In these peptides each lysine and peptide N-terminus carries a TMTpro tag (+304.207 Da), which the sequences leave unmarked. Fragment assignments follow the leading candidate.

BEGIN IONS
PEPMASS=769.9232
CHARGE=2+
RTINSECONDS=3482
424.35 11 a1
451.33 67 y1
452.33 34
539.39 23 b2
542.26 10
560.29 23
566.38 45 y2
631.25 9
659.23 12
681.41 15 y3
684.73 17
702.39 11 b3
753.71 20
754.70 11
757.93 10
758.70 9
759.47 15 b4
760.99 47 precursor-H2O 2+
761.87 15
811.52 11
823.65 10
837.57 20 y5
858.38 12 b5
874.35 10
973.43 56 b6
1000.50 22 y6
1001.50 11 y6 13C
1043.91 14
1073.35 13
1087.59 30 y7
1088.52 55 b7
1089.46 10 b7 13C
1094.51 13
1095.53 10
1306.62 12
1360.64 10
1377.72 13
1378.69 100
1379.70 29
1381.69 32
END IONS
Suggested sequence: FSYGVDDK, very high
Error: +2.9 ppm
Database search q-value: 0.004
Observed mass: 1537.832 Da
Residues the ladder does not order: none

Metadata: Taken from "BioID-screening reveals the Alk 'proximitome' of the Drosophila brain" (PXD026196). This one is from Drosophila melanogaster. Experimental condition: material: larval brain; extract: streptavidin pull-down of biotinylated proteins. Peptides were generated by digestion with trypsin. MS instrument: Orbitrap Fusion Lumos | fragmentation: CID. Fragment masses are of low resolution, good to about 0.5 m/z.